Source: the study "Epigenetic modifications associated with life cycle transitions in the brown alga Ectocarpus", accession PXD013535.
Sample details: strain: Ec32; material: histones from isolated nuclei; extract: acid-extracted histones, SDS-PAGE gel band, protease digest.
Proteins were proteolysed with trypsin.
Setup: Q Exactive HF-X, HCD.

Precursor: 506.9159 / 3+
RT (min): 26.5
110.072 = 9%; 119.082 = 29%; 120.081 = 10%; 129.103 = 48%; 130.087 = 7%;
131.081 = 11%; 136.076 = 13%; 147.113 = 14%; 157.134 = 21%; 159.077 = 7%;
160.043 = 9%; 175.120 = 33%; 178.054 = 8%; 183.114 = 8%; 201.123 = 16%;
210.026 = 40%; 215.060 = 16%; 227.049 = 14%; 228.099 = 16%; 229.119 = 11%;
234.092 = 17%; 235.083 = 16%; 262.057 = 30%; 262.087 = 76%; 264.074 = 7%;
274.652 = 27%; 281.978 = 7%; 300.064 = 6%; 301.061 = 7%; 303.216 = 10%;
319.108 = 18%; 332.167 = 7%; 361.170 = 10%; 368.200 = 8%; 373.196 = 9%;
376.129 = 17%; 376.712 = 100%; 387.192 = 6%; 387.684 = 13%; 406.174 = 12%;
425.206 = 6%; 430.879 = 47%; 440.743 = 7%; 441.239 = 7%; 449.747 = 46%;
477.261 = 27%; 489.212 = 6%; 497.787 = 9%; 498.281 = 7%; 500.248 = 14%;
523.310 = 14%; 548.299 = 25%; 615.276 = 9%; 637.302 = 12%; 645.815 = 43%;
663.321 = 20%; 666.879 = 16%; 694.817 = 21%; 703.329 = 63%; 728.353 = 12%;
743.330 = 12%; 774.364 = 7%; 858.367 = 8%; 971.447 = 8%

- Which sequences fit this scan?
  - LDLRDDQDAC[+57.0215]K[+14.0157]R (prob. 0.99)

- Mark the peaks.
  - y1, 175.120
- a2, 201.123
- b2, 229.119
- y4^2+, 274.652
- y5^2+, 332.167
- y6-18^2+, 387.192
- y6-17^2+, 387.684
- y10^3+, 430.879
- y3, 477.261
- DAC[+57.0215]K[+14.0157] internal, 489.212
- DLRD internal, 500.248
- y4, 548.299
- y10-17^2+, 637.302
- y10^2+, 645.815
- y5, 663.321
- y11-17^2+, 694.817
- y11^2+, 703.329
- b6, 728.353
- y6-17, 774.364
- b8, 971.447